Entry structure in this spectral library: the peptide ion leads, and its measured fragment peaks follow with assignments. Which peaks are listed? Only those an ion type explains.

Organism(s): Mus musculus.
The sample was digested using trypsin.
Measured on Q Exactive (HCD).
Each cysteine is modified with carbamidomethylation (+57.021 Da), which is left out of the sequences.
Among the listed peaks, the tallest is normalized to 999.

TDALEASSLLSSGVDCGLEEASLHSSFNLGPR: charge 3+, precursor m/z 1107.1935
- (1543.751 371) [y14]
- (1414.711 418) [y13]
- (1395.670 252) [y27 2+]
- (1285.660 459) [y12]
- (1273.122 331) [y24 2+]
- (1232.592 488) [b13]
- (1216.587 565) [y23 2+]
- (1214.620 374) [y11]
- (1160.535 999) [y22 2+ 13C]
- (1160.039 589) [y22 2+]
- (1127.589 143) [y10]
- (1116.531 440) [y21 2+]
- (1073.502 470) [y20 2+ 13C]
- (1073.007 278) [y20 2+]
- (1014.514 917) [y9]
- (937.448 325) [y17 2+]
- (888.420 143) [b9]
- (877.456 662) [y8]
- (870.424 313) [b9-H2O]
- (790.417 305) [y7]
- (601.281 229) [b6]
- (530.245 283) [b5]
- (329.191 333) [y3]
- (314.170 260) [ALE internal]
- (288.118 879) [b3]
Match probability: 0.99

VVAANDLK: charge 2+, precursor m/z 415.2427
- (631.336 247) [y6]
- (560.301 46) [y5]
- (489.263 34) [y4]
- (372.149 103) [AAND internal]
- (301.112 26) [AND internal]
- (260.195 136) [y2]
- (230.076 29) [ND internal]
- (199.142 115) [b2]
- (186.086 29) [AN internal]
- (171.148 424) [a2]
- (171.112 33) [VA internal]
- (158.092 25) [AN-CO internal]
- (147.112 153) [y1]
- (143.117 37) [VA-CO internal]
- (143.081 28) [AA internal]
- (130.085 72) [y1-NH3]
- (129.101 255) [y1-H2O]
- (115.086 31) [AA-CO internal]
- (88.039 45) [D immonium]
- (87.055 28) [N immonium]
- (86.096 571) [L/I immonium]
- (84.081 209) [K-NH3 immonium]
- (72.081 999) [V immonium]
Match probability: 0.99